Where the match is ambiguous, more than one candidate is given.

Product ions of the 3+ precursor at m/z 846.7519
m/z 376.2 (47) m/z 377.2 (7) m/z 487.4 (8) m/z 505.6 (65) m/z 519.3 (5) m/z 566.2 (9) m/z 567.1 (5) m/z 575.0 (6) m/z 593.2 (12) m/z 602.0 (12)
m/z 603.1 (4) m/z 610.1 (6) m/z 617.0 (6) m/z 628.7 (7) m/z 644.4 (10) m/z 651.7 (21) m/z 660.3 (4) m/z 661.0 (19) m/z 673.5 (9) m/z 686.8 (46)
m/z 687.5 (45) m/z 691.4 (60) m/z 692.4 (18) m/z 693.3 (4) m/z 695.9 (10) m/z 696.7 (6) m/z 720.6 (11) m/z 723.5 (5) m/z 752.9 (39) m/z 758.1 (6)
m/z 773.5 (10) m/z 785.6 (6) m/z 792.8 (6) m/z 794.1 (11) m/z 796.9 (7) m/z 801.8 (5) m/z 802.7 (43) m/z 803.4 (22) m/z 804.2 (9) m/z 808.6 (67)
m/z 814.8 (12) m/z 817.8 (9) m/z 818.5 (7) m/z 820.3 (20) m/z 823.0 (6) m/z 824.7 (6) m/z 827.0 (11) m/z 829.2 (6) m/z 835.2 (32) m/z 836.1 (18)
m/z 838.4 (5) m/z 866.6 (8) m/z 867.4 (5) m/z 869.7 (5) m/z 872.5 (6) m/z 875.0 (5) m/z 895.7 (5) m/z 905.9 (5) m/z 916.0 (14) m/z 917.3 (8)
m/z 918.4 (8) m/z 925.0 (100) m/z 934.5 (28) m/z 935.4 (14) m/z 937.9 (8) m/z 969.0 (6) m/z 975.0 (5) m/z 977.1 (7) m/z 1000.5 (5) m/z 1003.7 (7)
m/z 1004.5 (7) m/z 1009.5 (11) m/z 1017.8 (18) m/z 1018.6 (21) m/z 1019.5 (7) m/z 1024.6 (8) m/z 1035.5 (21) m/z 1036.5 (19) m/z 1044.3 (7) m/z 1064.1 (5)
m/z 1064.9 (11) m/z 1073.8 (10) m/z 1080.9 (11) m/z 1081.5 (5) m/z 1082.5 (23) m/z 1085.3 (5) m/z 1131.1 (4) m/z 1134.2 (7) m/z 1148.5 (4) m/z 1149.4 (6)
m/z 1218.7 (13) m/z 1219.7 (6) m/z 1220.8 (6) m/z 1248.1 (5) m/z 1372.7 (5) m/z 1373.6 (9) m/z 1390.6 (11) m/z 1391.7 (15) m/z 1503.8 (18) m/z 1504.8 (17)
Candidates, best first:
* [TMT6plex]-TFLETS[Phospho]TETALTNEWEK[TMT6plex] 45%
* [TMT6plex]-TFLET[Phospho]STETALTNEWEK[TMT6plex] 25%
* [TMT6plex]-TFLETST[Phospho]ETALTNEWEK[TMT6plex] 15%
* [TMT6plex]-TFLETSTET[Phospho]ALTNEWEK[TMT6plex] 5%
Organism: Mus musculus
Fragment annotation, taking the likeliest candidate: y2 = 505.6, y3 = 691.4, y1 = 376.2, b10-18(2+) = 686.8, b12(2+) = 802.7, y5 = 934.5, y6 = 1035.5, y4 = 820.3, b11 = 1503.8, b15(2+) = 1017.8, y3 iso1 = 692.4, b11 iso1 = 1504.8, y5 iso1 = 935.4, b8 = 1218.7, b12-18(2+) = 794.1, b10 = 1390.6, b4 = 720.6, b10(2+) = 695.9, y3-18 = 673.5, y2-18 = 487.4, y1 iso1 = 377.2, b10-18 = 1372.7, b9(2+) = 660.3

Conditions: Sample source (organism): Mus musculus. Sample details: material: striatum; treatment: L-DOPA; extract: phosphopeptide enrichment (Fe-NTA). Enzyme used for proteolysis: trypsin. MS instrument: Orbitrap Fusion | fragmentation: CID. Fragment m/z values are accurate only to about 0.5.